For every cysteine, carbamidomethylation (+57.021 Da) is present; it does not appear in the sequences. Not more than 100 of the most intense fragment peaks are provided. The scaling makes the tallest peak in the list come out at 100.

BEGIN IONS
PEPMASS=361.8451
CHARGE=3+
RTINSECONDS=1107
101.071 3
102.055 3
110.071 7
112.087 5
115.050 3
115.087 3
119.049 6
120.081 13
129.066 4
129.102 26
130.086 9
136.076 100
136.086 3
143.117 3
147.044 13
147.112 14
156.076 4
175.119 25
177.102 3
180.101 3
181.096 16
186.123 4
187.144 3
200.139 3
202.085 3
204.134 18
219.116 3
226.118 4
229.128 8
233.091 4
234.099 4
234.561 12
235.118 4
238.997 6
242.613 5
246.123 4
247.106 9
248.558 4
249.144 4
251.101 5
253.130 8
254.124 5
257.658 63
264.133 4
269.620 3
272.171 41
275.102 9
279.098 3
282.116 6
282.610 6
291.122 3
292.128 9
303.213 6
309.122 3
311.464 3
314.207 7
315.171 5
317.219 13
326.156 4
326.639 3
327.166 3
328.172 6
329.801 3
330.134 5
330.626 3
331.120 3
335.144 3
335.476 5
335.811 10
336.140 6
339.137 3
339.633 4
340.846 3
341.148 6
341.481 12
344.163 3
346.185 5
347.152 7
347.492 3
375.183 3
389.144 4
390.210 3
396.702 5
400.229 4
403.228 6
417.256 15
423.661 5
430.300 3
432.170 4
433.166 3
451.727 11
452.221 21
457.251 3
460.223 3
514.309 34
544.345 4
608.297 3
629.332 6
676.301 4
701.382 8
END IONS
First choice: YQYDPNKR - secure
PTMs: none | Precursor error: -1.0 ppm | Bond coverage: 6 of 7 | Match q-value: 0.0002 | Protein: Uncharacterized protein (AXG93_1881s1240, A0A176W5B2) | Position in protein: 1144-1151 | Organism: Marchantia polymorpha | Residues the ladder does not order: Y1-Q2
Fragment assignments: 101.071 (Q immonium), 112.087 (R-17 immonium), 136.076 (Y immonium), 175.119 (y1), 249.144 (y4-17^2), 257.658 (y4^2), 264.133 (a2), 275.102 (b2-17), 292.128 (b2), 303.213 (y2), 315.171 (y5^2), 396.702 (y6^2), 400.229 (y3-17), 417.256 (y3), 451.727 (y7-18^2), 452.221 (y7-17^2), 514.309 (y4), 629.332 (y5)

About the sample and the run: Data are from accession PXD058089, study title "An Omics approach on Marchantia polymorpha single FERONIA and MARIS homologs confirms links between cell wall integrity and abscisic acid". organism=Marchantia polymorpha. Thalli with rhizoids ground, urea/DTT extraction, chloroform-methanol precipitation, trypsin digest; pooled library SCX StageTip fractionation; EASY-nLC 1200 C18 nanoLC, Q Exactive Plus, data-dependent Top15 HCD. The sample: run type: fraction series; material: thallus with rhizoids; pooled conditions: Tak-1, Tak-2, Mpfer-1, Mpmri-1; extract: strong cation exchange fractionation; fraction: SCX fraction 8. Proteolysis: trypsin. Setup: Q Exactive Plus, HCD.